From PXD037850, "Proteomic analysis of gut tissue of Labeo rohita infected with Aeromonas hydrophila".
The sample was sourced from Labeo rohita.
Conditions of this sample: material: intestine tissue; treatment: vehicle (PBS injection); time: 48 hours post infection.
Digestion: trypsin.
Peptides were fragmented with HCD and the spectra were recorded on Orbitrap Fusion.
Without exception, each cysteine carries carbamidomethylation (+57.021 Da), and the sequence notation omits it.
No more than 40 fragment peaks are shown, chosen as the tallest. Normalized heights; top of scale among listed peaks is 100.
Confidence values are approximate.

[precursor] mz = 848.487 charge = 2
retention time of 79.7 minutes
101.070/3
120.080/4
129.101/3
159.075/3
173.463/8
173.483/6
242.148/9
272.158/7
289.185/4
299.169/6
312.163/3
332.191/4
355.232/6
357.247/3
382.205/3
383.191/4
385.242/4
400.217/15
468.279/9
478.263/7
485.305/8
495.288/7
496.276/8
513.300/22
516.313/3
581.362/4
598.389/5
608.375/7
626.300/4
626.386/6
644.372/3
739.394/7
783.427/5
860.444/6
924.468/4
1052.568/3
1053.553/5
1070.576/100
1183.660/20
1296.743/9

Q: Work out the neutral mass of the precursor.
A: By the relation M = (m/z − 1.00728) × 2, M is 1694.959 Da.

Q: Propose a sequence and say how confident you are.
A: TGLQLLPLSEQAINAK
ID confidence: high, 99%
Alternatives: none in contention

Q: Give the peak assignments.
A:
- 1070.58: y_10
- 513.30: b_5
- 1183.66: y_11
- 400.22: b_4
- 242.15: int LQ
- 1296.74: y_12
- 496.28: b_5-NH3
- 485.31: a_5
- 272.16: b_3
- 495.29: b_5-H2O
- 608.38: b_6-H2O
- 478.26: y_9-H2O(2+)
- 626.39: b_6
- 860.44: y_8
- 355.23: int LQL
- 299.17: int GLQ
- 598.39: a_6
- 1053.55: y_10-NH3
- 332.19: y_3
- 383.19: b_4-NH3
- 516.31: y_5
- 101.07: immonium Q
- 129.10: y_1-H2O
- 159.08: b_2
- 382.21: b_4-H2O
- 1052.57: y_10-H2O
- 644.37: y_6

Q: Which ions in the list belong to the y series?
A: y3, y5, y6, y8, y10, y11 and y12.

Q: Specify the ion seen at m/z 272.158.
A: At m/z 272.158 the ion is b_3, which denotes the first 3 residues (TGL), charge 1+.

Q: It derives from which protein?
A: Plectin isoform X1 (ROHU_037084, A0A498M5E1), residues 3045 to 3060; the same sequence is also encoded elsewhere (other genes: 1).